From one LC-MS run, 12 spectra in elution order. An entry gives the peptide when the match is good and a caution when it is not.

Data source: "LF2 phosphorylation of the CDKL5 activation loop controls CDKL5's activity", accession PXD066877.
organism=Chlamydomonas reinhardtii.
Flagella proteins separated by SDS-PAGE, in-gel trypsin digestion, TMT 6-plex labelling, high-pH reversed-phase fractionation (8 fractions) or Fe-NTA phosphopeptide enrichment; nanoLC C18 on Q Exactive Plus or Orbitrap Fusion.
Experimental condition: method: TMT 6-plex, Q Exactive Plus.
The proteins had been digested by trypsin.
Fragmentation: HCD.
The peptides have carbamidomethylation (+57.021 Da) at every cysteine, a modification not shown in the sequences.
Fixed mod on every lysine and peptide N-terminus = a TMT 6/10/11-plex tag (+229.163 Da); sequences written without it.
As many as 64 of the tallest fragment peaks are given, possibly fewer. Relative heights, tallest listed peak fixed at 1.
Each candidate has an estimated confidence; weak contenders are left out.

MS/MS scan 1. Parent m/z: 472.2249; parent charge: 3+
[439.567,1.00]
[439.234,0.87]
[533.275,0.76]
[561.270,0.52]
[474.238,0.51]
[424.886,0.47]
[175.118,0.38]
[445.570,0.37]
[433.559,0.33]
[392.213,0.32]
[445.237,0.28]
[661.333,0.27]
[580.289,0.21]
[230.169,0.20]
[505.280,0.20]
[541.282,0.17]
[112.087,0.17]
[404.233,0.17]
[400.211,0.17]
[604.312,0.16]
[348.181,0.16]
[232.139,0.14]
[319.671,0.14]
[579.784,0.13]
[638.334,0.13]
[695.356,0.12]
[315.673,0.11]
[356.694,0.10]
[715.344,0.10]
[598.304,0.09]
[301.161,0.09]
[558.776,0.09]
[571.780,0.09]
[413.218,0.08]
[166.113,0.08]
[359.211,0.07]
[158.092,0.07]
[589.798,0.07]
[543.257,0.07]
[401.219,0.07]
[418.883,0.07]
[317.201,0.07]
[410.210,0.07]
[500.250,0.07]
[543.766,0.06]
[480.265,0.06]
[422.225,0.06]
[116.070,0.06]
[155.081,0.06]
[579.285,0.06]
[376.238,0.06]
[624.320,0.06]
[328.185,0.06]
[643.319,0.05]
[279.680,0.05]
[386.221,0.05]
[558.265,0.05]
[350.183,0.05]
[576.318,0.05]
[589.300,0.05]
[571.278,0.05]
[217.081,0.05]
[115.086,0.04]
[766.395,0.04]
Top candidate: SSEAGPTRS[+79.9663]GR selected as M+1
Match probability: 65%
Alternatives: SSEAGPT[+79.9663]RSGR selected as M+1 (10%); something else (25%)
Fragment assignments (best match): 112.09 [imm. R-17], 158.09 [y1-17], 175.12 [y1], 230.17 [whole tag], 232.14 [y2], 301.16 [y3-98], 317.20 [b1], 328.19 [y6-98^2+], 356.69 [y7-98^2+], 376.24 [a2], 386.22 [b2-18], 392.21 [y8-98^2+], 404.23 [b2], 439.23 [prec-98^3+], 439.57 [prec-98^3+ iso1], 500.25 [y10-98^2+], 505.28 [a3], 533.28 [b3], 576.32 [a4], 604.31 [b4], 643.32 [b5-18], 661.33 [b5]

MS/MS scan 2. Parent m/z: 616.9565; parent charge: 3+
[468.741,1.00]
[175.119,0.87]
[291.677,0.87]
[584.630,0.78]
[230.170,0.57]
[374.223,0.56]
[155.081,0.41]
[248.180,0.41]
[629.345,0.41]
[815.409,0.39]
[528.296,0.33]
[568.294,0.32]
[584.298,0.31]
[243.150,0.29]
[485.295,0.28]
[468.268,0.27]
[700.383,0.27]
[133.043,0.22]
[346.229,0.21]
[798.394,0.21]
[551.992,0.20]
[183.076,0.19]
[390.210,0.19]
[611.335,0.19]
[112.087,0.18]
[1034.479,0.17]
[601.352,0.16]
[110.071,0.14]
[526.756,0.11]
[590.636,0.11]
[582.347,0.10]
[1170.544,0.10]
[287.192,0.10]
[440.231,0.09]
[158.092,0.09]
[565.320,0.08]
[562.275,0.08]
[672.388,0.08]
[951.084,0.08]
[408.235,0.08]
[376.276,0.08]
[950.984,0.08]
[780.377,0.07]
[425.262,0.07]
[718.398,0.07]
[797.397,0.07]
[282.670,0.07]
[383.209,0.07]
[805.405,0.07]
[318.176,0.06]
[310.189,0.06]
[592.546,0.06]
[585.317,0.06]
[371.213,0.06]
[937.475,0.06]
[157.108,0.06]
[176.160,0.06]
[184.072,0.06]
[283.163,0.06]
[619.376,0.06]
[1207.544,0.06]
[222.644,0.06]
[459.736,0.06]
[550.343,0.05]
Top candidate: GSPGTAN[+0.9840]GGGGGS[+79.9663]PPGRR
Match probability: 90%
Alternatives: nothing close
Fragment assignments: 112.09 [imm. R-17], 155.08 [int PG], 157.11 [y1-18], 158.09 [y1-17], 175.12 [y1], 230.17 [whole tag], 243.15 [y4^2+], 283.16 [y5-17^2+], 287.19 [b1], 291.68 [y5^2+], 346.23 [a2], 371.21 [y3-17], 374.22 [b2], 383.21 [y8-98^2+], 408.24 [int PPGR], 440.23 [y10-98^2+], 468.27 [y4-17], 468.74 [y11-98^2+], 485.30 [y4], 528.30 [b4], 565.32 [y5-17], 582.35 [y5], 584.30 [prec-98^3+], 601.35 [a5], 611.34 [b5-18], 629.35 [b5], 672.39 [a6], 700.38 [b6], 797.40 [b7-18], 815.41 [b7]

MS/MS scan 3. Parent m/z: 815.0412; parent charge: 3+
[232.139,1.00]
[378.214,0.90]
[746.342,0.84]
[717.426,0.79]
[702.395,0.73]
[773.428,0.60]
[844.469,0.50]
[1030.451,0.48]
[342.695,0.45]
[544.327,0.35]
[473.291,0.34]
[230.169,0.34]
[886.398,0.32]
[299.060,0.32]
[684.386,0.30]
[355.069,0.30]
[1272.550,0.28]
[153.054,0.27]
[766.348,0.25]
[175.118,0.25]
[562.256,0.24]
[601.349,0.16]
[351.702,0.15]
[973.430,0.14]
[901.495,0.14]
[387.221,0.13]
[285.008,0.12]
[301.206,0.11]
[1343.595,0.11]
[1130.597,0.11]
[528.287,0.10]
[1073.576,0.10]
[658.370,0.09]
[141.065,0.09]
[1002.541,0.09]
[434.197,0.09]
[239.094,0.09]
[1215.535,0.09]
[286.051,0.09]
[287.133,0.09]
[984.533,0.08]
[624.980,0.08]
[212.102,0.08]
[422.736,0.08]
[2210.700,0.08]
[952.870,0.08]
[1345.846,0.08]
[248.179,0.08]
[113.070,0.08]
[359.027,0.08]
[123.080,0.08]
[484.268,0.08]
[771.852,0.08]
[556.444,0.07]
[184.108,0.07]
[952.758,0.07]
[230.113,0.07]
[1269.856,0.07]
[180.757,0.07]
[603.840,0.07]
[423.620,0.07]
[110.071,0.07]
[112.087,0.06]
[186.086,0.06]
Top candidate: AATAGTAAGTAGGQGS[+79.9663]ASPSGASN[+0.9840]GR
Match probability: 90%
Alternatives: nothing close
Fragment assignments: 112.09 [imm. R-17], 175.12 [y1], 186.09 [int GQ], 212.10 [int TAG-18], 230.11 [int TAG], 230.17 [whole tag], 232.14 [y2], 287.13 [int GTAG], 301.21 [b1], 434.20 [y4], 473.29 [b3], 544.33 [b4], 562.26 [y6], 601.35 [b5], 684.39 [b6-18], 702.40 [b6], 746.34 [y8], 773.43 [b7], 844.47 [b8], 886.40 [y10-18], 901.50 [b9], 973.43 [y11-98], 984.53 [b10-18], 1002.54 [b10], 1030.45 [y12-98], 1073.58 [b11], 1130.60 [b12], 1215.54 [y14-98], 1272.55 [y15-98], 1343.60 [y16-98]

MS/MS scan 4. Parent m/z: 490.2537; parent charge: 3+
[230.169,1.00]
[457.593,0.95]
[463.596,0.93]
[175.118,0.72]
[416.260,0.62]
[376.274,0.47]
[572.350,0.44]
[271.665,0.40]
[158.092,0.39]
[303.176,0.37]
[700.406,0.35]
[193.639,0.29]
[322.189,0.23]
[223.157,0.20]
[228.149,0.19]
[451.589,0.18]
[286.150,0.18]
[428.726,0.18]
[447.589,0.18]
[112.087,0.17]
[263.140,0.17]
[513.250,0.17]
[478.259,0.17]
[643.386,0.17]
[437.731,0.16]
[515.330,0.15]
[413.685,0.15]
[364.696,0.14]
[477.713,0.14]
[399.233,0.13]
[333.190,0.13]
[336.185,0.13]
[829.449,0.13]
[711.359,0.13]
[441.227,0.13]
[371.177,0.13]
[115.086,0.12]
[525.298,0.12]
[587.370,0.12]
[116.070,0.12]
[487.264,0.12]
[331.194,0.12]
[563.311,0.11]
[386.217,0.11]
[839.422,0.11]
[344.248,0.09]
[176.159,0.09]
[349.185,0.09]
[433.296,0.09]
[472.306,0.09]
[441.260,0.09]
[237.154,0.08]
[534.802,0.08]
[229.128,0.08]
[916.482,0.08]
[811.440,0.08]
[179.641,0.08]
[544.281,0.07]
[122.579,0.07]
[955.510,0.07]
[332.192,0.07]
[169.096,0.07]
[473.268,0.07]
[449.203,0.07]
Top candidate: RS[+79.9663]SEGAGVLGAR
Match probability: 65%
Alternatives: RSS[+79.9663]EGAGVLGAR (35%)
Fragment assignments (best match): 112.09 [imm. R-17], 158.09 [y1-17], 175.12 [y1], 193.64 [b1^2+], 228.15 [b2-98^2+], 229.13 [y2-17], 230.17 [whole tag], 271.67 [b3-98^2+], 286.15 [y3-17], 303.18 [y3], 336.19 [b4-98^2+], 364.70 [b5-98^2+], 399.23 [y4-17], 413.69 [b5^2+], 416.26 [y4], 428.73 [b7-98^2+], 449.20 [b6^2+], 457.59 [prec-98^3+], 477.71 [b7^2+], 478.26 [b8-98^2+], 515.33 [y5], 534.80 [b9-98^2+], 563.31 [b10-98^2+], 572.35 [y6], 643.39 [y7], 700.41 [y8], 811.44 [y9-18], 829.45 [y9], 916.48 [y10], 955.51 [b8-98]

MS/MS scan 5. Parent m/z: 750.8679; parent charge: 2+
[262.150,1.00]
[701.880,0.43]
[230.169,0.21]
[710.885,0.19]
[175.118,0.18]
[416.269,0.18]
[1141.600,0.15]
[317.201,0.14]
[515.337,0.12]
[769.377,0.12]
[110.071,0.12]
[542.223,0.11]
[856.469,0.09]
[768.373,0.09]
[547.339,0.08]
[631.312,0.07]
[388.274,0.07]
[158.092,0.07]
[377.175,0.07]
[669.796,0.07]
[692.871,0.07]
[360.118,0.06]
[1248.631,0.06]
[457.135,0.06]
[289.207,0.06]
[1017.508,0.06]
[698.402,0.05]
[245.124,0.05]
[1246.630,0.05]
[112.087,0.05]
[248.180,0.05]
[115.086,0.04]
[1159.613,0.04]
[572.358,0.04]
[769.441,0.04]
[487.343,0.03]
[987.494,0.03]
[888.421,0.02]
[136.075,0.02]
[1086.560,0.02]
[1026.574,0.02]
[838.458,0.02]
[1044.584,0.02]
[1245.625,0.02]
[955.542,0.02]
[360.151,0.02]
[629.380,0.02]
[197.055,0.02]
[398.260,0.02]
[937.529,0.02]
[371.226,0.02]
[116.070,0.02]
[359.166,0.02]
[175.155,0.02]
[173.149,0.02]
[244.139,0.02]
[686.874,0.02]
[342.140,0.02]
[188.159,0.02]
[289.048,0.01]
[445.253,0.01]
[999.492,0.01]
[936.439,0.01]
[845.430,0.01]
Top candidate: SVVGGSASVAN[+0.9840]S[+79.9663]R
Match probability: 85%
Alternatives: something else (15%)
Fragment assignments: 112.09 [imm. R-17], 158.09 [y1-17], 175.12 [y1], 230.17 [whole tag], 244.14 [y2-98], 289.21 [a1], 317.20 [b1], 359.17 [y3-98], 388.27 [a2], 398.26 [b2-18], 416.27 [b2], 487.34 [a3], 515.34 [b3], 572.36 [b4], 629.38 [b5], 698.40 [b6-18], 701.88 [prec-98^2+], 769.44 [b7-18], 856.47 [b8-18], 888.42 [y10-98], 955.54 [b9-18], 1026.57 [b10-18], 1044.58 [b10], 1086.56 [y12-98], 1141.60 [b11-18], 1159.61 [b11]

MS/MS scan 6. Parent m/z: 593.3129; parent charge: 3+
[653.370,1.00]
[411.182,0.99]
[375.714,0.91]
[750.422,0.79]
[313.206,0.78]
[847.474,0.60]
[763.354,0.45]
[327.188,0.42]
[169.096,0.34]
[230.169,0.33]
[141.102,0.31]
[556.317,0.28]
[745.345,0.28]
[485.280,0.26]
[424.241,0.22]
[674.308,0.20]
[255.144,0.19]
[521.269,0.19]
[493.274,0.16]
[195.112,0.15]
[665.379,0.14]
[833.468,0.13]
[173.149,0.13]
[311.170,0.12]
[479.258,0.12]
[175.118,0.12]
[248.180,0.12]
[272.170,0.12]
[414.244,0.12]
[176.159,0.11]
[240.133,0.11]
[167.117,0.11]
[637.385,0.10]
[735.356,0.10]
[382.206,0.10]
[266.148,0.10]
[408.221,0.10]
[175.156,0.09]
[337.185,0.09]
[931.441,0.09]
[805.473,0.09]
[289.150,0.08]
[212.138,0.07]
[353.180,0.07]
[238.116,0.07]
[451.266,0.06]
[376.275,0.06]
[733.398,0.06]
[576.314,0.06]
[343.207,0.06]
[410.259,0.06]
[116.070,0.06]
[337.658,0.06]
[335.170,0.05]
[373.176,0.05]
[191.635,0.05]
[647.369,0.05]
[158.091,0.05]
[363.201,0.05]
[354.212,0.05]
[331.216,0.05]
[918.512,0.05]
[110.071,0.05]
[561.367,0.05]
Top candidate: T[+79.9663]PPSAPAPPPAAAAPR
Match probability: 99%
Alternatives: nothing close
Fragment assignments: 141.10 [int AP-28], 158.09 [y1-17], 167.12 [int PP-28], 169.10 [int AP], 175.12 [y1], 195.11 [int PP], 230.17 [whole tag], 240.13 [int APA], 255.14 [y2-17], 266.15 [int PAP], 272.17 [y2], 311.17 [int PAAA], 327.19 [y7^2+], 337.19 [int APAP], 343.21 [y3], 353.18 [int PPSA], 363.20 [int PAPP], 375.71 [y8^2+], 382.21 [int PAAAA], 408.22 [int PPAAA], 410.26 [b2-98], 411.18 [b1], 414.24 [y4], 424.24 [y9^2+], 479.26 [int PPAAAA], 485.28 [y5], 521.27 [int PPSAPA], 556.32 [y6], 653.37 [y7], 665.38 [b5-98], 674.31 [b4-18], 733.40 [y8-17], 735.36 [a5], 745.35 [b5-18], 750.42 [y8], 763.35 [b5], 833.47 [b7-98], 847.47 [y9], 918.51 [y10], 931.44 [b7]

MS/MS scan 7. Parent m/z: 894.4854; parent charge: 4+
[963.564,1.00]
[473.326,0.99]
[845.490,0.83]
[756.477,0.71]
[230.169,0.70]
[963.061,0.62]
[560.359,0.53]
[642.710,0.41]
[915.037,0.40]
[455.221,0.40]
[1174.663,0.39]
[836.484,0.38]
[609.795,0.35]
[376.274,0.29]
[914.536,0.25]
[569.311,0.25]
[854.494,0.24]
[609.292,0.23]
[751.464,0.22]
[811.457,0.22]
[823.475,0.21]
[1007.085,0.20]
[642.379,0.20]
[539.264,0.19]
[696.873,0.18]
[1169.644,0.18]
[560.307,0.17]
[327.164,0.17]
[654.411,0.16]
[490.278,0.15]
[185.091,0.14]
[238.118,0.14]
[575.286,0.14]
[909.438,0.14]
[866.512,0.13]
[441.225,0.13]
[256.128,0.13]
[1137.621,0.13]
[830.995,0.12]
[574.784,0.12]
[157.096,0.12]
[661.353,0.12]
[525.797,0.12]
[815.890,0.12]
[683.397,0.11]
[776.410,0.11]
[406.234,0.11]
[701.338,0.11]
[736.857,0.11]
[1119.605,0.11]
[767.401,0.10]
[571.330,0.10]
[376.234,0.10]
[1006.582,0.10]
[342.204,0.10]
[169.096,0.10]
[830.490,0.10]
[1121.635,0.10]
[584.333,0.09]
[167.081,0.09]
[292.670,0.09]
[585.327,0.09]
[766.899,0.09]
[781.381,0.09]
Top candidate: ERS[+79.9663]VQPAASPSAASPPAGAKPTGYPVSPK selected as M+2
Match probability: 99%
Alternatives: nothing close
Fragment assignments: 157.10 [int SP-28], 167.08 [int SP-18], 169.10 [int PA], 185.09 [int SP], 230.17 [whole tag], 238.12 [int ASP-18], 256.13 [int ASP], 292.67 [b3-98^2+], 327.16 [int PAAS], 342.20 [b4-98^2+], 376.27 [y1], 406.23 [b5-98^2+], 455.22 [b5^2+], 473.33 [y2], 490.28 [b7-98^2+], 525.80 [b8-98^2+], 539.26 [b7^2+], 560.36 [y3], 569.31 [b9-98^2+], 574.78 [b8^2+], 575.29 [b8^2+ iso1], 584.33 [b3-98], 609.29 [b9-18^2+], 609.80 [b9-18^2+ iso1], 642.38 [y15^3+], 642.71 [y15^3+ iso1], 654.41 [int PAGAK], 661.35 [b11-98^2+], 683.40 [b4-98], 696.87 [b12-98^2+], 701.34 [b11-18^2+], 736.86 [b12-18^2+], 751.46 [int PPAGAK], 756.48 [y5], 781.38 [b4], 811.46 [b5-98], 815.89 [b14-18^2+], 830.49 [y12^2+], 831.00 [y12^2+ iso1], 909.44 [b5], 914.54 [y14^2+], 915.04 [y14^2+ iso1], 963.06 [y15^2+], 963.56 [y15^2+ iso1], 1006.58 [y16^2+], 1007.09 [y16^2+ iso1], 1137.62 [b9-98], 1169.64 [y20^2+], 1174.66 [y9]

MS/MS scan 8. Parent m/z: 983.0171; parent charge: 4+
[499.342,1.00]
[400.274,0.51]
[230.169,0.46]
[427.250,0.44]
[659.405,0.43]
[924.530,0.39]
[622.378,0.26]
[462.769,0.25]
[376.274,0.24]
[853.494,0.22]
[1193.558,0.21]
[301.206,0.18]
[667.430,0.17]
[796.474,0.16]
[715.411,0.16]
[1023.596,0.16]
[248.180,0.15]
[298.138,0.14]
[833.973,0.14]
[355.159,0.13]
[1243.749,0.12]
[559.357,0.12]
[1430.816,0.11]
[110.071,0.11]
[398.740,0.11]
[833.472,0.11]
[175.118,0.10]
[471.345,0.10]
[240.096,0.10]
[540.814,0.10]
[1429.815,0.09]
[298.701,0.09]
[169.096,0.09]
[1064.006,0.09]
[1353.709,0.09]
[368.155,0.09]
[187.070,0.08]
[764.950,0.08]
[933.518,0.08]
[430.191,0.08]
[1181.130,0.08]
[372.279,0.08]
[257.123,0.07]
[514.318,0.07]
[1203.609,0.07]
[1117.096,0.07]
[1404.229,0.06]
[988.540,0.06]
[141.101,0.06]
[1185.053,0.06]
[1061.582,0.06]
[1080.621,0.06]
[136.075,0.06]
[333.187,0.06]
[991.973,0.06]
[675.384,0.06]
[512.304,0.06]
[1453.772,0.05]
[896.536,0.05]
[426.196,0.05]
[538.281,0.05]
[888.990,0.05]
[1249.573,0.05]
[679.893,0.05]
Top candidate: AVVPAEGAVGASDVQQQQAQHVADGS[+79.9663]TKPWK selected as M+2
Match probability: 85%
Alternatives: AVVPAEGAVGASDVQQQQAQHVADGST[+79.9663]KPWK selected as M+2 (5%)
Fragment assignments (best match): 110.07 [imm. H], 141.10 [int PA-28], 169.10 [int PA], 187.07 [int EG], 230.17 [whole tag], 257.12 [int QQ], 298.14 [int PAE], 301.21 [b1], 355.16 [int PAEG], 372.28 [a2], 376.27 [y1], 400.27 [b2], 426.20 [int PAEGA], 430.19 [int SDVQ], 471.35 [a3], 499.34 [b3], 559.36 [y5^2+], 622.38 [y7-98^2+], 659.41 [y3], 667.43 [b5], 679.89 [y8-98^2+], 715.41 [y9-98^2+], 764.95 [y10-98^2+], 796.47 [b6], 833.47 [y11-98^2+], 833.97 [y11-98^2+ iso1], 853.49 [b7], 896.54 [a8], 924.53 [b8], 1023.60 [b9], 1080.62 [b10], 1243.75 [y7-98], 1353.71 [b13], 1429.82 [y9-98], 1430.82 [y9-98 iso1]

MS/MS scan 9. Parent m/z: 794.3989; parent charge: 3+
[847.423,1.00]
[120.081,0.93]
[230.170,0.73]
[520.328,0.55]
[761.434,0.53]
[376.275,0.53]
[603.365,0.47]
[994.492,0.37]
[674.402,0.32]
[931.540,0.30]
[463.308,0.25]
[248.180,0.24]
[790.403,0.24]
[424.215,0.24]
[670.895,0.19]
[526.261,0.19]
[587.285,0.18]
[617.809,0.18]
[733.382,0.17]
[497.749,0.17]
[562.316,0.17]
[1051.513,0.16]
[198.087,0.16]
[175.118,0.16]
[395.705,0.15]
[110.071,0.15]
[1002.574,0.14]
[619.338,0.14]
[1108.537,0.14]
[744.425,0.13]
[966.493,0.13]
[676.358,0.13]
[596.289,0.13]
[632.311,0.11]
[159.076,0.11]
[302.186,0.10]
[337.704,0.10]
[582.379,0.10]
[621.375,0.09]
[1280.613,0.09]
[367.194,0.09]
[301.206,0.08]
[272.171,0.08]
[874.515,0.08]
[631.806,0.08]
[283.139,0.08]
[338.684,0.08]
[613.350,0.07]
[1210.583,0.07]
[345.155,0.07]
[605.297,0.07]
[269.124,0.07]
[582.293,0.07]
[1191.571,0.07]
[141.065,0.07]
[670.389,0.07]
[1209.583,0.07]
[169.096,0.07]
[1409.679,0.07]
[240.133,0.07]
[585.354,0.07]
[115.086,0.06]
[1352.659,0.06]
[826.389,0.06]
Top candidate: FGGAGGGGGFGGTAAGLSAT[+79.9663]GSK selected as M+1
Match probability: 95%
Alternatives: FGGAGGGGGFGGTAAGLS[+79.9663]ATGSK selected as M+1 (5%)
Fragment assignments (best match): 120.08 [imm. F], 141.07 [int GT-18], 159.08 [int GT], 230.17 [whole tag], 302.19 [y4-98^2+], 337.70 [y5-98^2+], 376.28 [y1], 463.31 [y2], 520.33 [y3], 562.32 [b4], 603.37 [y4-98], 619.34 [b5], 674.40 [y5-98], 676.36 [b6], 733.38 [b7], 761.43 [y6-98], 790.40 [b8], 847.42 [b9], 874.52 [y7-98], 931.54 [y8-98], 966.49 [a10], 994.49 [b10], 1002.57 [y9-98], 1051.51 [b11], 1108.54 [b12], 1191.57 [b13-18], 1209.58 [b13], 1210.58 [b13 iso1], 1280.61 [b14]

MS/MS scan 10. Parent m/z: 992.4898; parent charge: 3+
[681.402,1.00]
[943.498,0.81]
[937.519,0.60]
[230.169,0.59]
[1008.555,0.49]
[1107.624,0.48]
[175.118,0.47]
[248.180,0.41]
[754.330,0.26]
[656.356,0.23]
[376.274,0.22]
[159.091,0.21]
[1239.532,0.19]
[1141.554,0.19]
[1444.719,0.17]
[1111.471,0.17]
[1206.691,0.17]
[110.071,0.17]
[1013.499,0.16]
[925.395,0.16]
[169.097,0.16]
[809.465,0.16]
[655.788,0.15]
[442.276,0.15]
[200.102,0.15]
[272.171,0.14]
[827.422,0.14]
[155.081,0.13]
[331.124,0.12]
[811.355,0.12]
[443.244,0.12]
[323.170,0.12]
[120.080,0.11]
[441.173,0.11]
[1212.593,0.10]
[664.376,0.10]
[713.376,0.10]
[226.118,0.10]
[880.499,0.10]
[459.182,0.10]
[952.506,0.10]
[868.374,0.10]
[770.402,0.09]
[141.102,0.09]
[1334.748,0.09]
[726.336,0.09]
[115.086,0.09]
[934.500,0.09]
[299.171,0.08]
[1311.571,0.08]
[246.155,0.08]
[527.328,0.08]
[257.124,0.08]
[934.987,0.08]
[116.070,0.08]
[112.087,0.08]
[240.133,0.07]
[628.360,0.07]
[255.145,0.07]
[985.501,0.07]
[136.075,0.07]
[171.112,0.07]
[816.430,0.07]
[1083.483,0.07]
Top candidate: SGS[+79.9663]GGVGGGWQAGSDAGAVVAGAQPGPALAR selected as M+1
Match probability: 65%
Alternatives: S[+79.9663]GSGGVGGGWQAGSDAGAVVAGAQPGPALAR selected as M+1 (30%)
Fragment assignments (best match): 112.09 [imm. R-17], 141.10 [int PA-28], 155.08 [int PG], 159.09 [imm. W], 169.10 [int PA], 171.11 [int AV], 175.12 [y1], 200.10 [int QA], 226.12 [int QP], 230.17 [whole tag], 246.16 [y2], 257.12 [int QAG], 299.17 [int AGAV], 323.17 [int PGPA], 331.12 [int AGSD], 443.24 [b3-98], 527.33 [y5], 656.36 [b6-98], 664.38 [y7-17], 681.40 [y7], 713.38 [b7-98], 726.34 [a6], 754.33 [b6], 770.40 [b8-98], 809.47 [y8], 811.36 [b7], 827.42 [b9-98], 868.37 [b8], 880.50 [y9], 925.40 [b9], 937.52 [y10], 1008.56 [y11], 1013.50 [b10-98], 1083.48 [a10], 1107.62 [y12], 1111.47 [b10], 1141.55 [b11-98], 1206.69 [y13], 1212.59 [b12-98], 1239.53 [b11], 1334.75 [y15]

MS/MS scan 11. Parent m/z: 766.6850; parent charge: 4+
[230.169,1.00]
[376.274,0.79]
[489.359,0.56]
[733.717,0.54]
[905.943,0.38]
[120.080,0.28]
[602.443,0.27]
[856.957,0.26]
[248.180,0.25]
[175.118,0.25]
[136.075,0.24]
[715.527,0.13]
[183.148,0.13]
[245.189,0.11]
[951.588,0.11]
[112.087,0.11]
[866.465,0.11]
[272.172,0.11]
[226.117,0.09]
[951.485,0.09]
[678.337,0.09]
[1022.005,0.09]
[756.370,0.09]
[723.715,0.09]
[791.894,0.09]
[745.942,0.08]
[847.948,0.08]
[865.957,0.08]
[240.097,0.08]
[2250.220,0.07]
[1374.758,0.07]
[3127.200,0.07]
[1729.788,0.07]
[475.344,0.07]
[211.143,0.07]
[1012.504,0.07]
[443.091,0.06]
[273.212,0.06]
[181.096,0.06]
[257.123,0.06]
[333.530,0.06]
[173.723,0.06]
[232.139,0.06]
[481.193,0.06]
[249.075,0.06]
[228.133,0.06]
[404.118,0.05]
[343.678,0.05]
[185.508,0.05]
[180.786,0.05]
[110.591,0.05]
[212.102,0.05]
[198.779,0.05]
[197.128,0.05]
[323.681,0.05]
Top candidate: AQTS[+79.9663]GTLRTAGGTALDPLAQQLILK selected as M+1
Match probability: 35%
Alternatives: AQT[+79.9663]SGTLRTAGGTALDPLAQQLILK selected as M+1 (35%); AQTSGT[+79.9663]LRTAGGTALDPLAQQLILK selected as M+1 (10%); AQTSGTLRT[+79.9663]AGGTALDPLAQQLILK selected as M+1 (5%); something else (15%)
Fragment assignments (best match): 112.09 [imm. R-17], 230.17 [whole tag], 273.21 [a1], 376.27 [y1], 489.36 [y2], 602.44 [y3], 715.53 [y4], 756.37 [b13^2+], 791.89 [b14^2+], 856.96 [b16-98^2+], 905.94 [b16^2+], 2250.22 [b21-98]

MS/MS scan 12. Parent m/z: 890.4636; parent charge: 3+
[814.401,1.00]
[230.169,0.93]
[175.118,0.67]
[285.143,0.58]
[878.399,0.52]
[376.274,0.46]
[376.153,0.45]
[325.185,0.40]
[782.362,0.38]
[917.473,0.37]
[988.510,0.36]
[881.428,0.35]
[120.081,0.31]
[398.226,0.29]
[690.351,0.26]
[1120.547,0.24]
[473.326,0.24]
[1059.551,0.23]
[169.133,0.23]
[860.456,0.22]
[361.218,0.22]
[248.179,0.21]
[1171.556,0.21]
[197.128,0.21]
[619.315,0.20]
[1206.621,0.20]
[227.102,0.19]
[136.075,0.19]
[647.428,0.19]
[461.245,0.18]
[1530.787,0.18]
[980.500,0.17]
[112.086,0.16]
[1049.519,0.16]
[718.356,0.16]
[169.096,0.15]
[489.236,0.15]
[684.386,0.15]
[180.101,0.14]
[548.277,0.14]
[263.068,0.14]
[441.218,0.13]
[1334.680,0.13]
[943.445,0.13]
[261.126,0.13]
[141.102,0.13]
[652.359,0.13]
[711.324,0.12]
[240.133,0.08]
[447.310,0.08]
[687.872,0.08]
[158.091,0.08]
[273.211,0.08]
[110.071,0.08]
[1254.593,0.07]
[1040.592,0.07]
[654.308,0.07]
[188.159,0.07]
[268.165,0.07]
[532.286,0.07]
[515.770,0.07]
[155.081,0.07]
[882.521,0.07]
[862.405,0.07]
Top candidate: SS[+79.9663]VAGAVVSAPVQFAAGGLAASGAASR selected as M+1
Match probability: 80%
Alternatives: S[+79.9663]SVAGAVVSAPVQFAAGGLAASGAASR selected as M+1 (15%)
Fragment assignments (best match): 112.09 [imm. R-17], 120.08 [imm. F], 158.09 [y1-17], 175.12 [y1], 230.17 [whole tag], 268.17 [int APV], 325.19 [int PVQ], 461.25 [y5], 548.28 [y6], 619.32 [y7], 654.31 [b4], 684.39 [b6-98], 690.35 [y8], 711.32 [b5], 782.36 [b6], 860.46 [y10], 881.43 [b7], 882.52 [b8-98], 917.47 [y11], 980.50 [b8], 988.51 [y12], 1040.59 [b10-98], 1049.52 [b9-18], 1059.55 [y13], 1120.55 [b10-18], 1206.62 [y14], 1334.68 [b12], 1530.79 [y17]